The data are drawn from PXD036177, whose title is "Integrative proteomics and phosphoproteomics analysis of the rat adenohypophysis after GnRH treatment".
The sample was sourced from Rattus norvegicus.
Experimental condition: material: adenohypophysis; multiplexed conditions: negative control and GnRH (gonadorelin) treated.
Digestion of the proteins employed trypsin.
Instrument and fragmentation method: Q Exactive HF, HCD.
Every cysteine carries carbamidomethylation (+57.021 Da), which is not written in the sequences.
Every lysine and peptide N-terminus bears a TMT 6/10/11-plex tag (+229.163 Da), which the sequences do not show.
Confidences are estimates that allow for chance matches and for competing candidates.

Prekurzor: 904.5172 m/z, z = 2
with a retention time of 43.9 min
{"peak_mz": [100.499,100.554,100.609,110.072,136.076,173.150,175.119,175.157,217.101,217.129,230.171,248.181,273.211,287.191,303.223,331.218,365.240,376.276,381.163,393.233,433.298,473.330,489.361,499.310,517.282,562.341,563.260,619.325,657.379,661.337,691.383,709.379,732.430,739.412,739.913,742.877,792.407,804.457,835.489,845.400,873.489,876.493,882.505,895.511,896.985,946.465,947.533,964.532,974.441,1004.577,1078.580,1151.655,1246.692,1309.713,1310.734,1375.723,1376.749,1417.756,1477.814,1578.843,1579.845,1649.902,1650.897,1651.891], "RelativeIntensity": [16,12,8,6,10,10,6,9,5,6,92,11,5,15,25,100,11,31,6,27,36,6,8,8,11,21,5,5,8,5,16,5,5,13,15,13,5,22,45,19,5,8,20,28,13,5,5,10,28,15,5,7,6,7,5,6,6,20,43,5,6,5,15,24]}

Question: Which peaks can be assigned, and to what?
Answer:
* 230.17 = cleaved tag
* 303.22 = a1
* 331.22 = b1
* 376.28 = y1
* 433.30 = y2
* 499.31 = b3
* 562.34 = y3
* 657.38 = b5
* 691.38 = y4
* 739.41 = y12^2
* 739.91 = y12^2 isotope
* 895.51 = p-H2O^2
* 1151.66 = y8
* 1246.69 = b10
* 1309.71 = y10
* 1375.72 = b11
* 1477.81 = y12

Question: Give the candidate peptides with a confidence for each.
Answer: TPAGTFVTLEEGK - 99%

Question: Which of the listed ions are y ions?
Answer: y1, y2, y3, y4, y8, y10 and y12.

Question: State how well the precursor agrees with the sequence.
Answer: The error is +3.6 ppm relative to the theoretical m/z of 904.5139.

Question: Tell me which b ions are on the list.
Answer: b1, b3, b5, b10 and b11.

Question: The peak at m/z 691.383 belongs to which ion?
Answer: m/z 691.383 is y4: the last 4 residues (EEGK), charge 1+.